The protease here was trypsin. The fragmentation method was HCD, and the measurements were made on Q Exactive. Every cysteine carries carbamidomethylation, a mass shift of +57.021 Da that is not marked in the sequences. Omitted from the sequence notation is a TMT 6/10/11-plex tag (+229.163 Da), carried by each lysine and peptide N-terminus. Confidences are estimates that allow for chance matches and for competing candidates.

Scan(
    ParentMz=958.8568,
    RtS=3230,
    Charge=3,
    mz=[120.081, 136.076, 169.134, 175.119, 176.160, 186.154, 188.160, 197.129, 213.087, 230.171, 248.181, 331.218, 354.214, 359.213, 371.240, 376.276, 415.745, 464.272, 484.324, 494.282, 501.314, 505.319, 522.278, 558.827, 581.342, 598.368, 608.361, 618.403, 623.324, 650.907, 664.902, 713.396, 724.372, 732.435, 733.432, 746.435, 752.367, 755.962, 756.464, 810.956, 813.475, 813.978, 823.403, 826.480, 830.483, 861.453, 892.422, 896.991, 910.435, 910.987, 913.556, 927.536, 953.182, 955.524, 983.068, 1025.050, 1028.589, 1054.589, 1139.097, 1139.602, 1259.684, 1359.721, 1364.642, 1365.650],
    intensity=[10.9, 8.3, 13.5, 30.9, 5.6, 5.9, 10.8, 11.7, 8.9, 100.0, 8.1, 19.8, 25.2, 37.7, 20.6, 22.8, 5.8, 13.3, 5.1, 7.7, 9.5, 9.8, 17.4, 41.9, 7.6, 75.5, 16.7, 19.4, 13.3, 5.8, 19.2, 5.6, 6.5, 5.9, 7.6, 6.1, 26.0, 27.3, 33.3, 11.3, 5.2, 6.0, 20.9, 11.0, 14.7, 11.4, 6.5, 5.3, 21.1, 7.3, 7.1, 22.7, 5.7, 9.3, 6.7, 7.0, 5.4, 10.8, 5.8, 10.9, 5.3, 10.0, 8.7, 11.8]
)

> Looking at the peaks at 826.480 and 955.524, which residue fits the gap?
Measured gap 129.044 versus residue mass 129.043: a match to glutamate (E).

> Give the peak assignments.
175.119 y_1 +R, 371.240 y_3 +PV, 484.324 y_4 +I, 598.368 y_5 +N, 713.396 y_6 +D, 826.480 y_7 +L, 955.524 y_8 +E, 1054.589 y_9 +V, 755.962 y_11^2 +KV, 813.475 y_12^2 +D, 983.068 y_15^2 +PLE, 359.213 b_1 +E, 522.278 b_2 +Y, 623.324 b_3 +T, 752.367 b_4 +E, 823.403 b_5 +A, 910.435 b_6 +S, 1364.642 b_10, 861.453 b_11^2 +K, 910.987 b_12^2 +V, 1025.050 b_14^2 +VE, 1139.097 b_16^2 +LD, 354.214 y_3-NH3, 581.342 y_5-NH3, 892.422 b_6-H2O, 331.218 a_1, 494.282 a_2, 724.372 a_4, 953.182 prec-NH3^3, 169.134 int(PV-CO), 197.129 int(PV), 136.076 Imm-Y, 230.171 tag ion, 756.464 y_11^2 13C, 813.978 y_12^2 13C, 1139.602 b_16^2 13C, 1365.650 b_10 13C

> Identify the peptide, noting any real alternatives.
EYTEASPLEDKVVELDNIPVR
P(correct): 0.99

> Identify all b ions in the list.
b1, b2, b3, b4, b5, b6, b10, b11, b12, b14 and b16.

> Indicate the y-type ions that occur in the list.
y1, y3, y4, y5, y6, y7, y8, y9, y11, y12 and y15.

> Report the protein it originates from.
Intermembrane lipid transfer protein VPS13A (Vps13a, Q5H8C4), residues 2576 to 2596.

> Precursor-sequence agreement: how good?
Calc. m/z 958.8549, error +2.0 ppm.